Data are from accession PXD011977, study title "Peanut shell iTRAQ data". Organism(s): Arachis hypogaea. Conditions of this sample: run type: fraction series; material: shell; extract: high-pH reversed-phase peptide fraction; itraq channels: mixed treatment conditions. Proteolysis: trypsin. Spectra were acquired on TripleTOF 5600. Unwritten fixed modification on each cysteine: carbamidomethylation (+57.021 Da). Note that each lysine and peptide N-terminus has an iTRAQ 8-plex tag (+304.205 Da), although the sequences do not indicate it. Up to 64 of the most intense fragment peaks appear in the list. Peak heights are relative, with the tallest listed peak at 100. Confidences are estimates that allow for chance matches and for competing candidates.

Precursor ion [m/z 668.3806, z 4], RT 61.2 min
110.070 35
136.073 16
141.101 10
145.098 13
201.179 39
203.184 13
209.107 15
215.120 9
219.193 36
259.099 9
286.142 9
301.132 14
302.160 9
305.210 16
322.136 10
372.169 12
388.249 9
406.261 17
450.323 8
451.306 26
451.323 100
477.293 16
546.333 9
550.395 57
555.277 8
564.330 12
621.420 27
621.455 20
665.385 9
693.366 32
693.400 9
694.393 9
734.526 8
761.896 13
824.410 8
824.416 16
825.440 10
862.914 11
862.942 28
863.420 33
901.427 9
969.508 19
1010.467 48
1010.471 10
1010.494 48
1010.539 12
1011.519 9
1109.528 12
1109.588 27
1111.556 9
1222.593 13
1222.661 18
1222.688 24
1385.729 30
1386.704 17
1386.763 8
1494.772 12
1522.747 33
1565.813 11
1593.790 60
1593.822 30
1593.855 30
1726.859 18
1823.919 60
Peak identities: 451.323 -> y1 +K; 550.395 -> y2 +V; 621.420 -> y3 +A; 406.261 -> b1 +T; 477.293 -> b2 +A; 564.330 -> b3 +S; 693.366 -> b4 +E; 824.410 -> b5 +M; 1010.471 -> b7 +AD; 1109.528 -> b8 +V; 1522.747 -> b11 +LYH; 1593.790 -> b12 +A; 862.914 -> b13++ +M; 1823.919 -> b14 +V; 110.070 -> immonium H; 136.073 -> immonium Y; 305.210 -> intact tag
Sequence: TASEMADVLYHAMVLLAVK
Estimated probability: 99%
Mods: only the fixed ones
Protein match: Phosphoribosyl-AMP cyclohydrolase domain-containing protein (Ahy_B06g084447, A0A444YRX3)
Residues: 235-253
Protein's organism: Arachis hypogaea
Measured neutral mass: 2669.493 Da
Stretches of unproven order: A6-D7, L9-H11